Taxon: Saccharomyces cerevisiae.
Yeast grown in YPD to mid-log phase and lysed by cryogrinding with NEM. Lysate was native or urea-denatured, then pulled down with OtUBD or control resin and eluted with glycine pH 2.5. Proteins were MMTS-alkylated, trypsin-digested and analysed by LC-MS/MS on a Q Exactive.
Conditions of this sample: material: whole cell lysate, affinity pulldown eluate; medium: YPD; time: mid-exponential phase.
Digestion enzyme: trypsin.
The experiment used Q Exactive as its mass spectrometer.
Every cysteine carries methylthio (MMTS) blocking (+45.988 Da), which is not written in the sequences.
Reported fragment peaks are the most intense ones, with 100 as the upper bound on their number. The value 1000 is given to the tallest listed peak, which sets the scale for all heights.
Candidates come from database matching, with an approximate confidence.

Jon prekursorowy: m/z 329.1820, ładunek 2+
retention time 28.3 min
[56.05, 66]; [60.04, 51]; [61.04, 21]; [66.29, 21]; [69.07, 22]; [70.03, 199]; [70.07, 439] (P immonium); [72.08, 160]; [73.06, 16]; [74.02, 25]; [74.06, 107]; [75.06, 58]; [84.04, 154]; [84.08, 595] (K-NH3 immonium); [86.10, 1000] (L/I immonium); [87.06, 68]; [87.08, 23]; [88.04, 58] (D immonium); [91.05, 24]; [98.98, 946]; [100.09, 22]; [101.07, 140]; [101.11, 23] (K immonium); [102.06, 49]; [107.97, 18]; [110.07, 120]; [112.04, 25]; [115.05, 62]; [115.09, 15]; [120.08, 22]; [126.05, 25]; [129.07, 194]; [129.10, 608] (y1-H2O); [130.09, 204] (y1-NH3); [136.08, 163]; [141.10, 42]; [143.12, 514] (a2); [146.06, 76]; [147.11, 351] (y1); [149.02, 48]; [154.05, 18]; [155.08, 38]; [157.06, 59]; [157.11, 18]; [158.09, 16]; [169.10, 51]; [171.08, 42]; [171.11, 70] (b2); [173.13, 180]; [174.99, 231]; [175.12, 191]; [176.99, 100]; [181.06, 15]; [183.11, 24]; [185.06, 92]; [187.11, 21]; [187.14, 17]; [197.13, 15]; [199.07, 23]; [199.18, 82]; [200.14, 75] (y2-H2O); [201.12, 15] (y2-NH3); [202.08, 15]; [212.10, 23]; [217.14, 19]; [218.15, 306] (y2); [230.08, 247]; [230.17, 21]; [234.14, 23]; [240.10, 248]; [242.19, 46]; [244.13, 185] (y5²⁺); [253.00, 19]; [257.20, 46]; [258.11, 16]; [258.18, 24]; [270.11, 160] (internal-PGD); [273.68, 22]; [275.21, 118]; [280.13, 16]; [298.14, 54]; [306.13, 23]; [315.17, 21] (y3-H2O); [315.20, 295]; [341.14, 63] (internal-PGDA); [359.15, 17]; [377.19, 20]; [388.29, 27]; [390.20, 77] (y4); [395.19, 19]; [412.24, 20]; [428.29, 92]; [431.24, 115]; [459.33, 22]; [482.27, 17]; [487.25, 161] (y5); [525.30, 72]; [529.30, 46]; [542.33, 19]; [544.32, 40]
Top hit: GIPGDAK
P(correct): 70%
Other candidates: nothing close